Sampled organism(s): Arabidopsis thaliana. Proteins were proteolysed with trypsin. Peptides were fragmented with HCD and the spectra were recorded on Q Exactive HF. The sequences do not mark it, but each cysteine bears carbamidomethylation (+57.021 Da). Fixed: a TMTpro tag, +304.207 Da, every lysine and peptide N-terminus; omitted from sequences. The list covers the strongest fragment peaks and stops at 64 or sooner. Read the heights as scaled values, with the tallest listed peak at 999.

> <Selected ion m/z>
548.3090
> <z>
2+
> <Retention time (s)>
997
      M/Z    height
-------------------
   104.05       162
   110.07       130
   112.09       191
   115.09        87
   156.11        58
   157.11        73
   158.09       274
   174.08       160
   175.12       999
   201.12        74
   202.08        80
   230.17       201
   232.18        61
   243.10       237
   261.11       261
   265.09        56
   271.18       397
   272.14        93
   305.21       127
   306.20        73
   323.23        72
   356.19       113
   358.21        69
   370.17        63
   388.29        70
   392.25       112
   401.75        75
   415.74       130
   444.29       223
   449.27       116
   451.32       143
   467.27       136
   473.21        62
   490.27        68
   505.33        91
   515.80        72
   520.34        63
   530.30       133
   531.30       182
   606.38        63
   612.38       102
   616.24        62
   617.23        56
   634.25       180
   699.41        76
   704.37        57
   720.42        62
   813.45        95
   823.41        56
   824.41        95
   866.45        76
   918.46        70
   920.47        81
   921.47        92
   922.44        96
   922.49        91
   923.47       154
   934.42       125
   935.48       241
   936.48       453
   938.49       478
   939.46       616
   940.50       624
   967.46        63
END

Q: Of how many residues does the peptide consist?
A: Residues: 7.

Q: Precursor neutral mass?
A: The calculation (m/z − 1.00728) × 2 returns 1094.603 Da.

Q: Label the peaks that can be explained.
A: 175.12 y1, 704.37 y6, 392.25 b1, 505.33 b2, 606.38 b3, 720.42 b4, 157.11 y1-H2O, 158.09 y1-NH3, 272.14 y2-NH3, 473.21 y4-NH3, 112.09 imm R-NH3, 305.21 cleaved tag

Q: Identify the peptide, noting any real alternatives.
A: SITNSNR
Probability: 0.95

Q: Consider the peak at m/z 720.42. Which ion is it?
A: The ion observed at m/z 720.42 is b4. It represents the first 4 residues (SITN), charge 1+.

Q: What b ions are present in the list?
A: b1, b2, b3 and b4.

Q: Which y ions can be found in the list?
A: y1 and y6.

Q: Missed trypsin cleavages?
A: No site was missed.